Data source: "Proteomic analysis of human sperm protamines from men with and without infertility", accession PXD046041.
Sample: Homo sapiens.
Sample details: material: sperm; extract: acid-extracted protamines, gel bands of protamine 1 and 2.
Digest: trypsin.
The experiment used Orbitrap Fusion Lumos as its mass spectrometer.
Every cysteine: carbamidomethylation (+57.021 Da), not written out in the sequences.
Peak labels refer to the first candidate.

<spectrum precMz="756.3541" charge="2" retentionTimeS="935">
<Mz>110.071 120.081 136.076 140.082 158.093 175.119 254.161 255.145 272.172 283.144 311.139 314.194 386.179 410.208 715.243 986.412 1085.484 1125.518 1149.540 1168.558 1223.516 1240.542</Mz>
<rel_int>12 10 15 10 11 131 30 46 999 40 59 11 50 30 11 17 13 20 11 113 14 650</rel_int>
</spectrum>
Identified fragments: 272.172 = y2, 1240.542 = b10, 175.119 = y1, 311.139 = b2, 386.179 = internal DNR, 255.145 = y2-NH3, 283.144 = a2, 410.208 = b3, 254.161 = y2-H2O, 1125.518 = b9, 986.412 = y8-NH3, 136.076 = imm Y, 1223.516 = b10-NH3, 1085.484 = y9-NH3, 158.093 = y1-NH3, 120.081 = imm F
Peptide matches:
* FYVVACDNRDPR (0.90)
Modifications: only the fixed ones
Formula: C65H98N20O20S
Precursor mass error: -3.3 ppm
Intensity explained: 93%
Taxon: Homo sapiens
Precursor neutral mass: 1510.694 Da
Order taken from the database: F1-Y2, V4-R9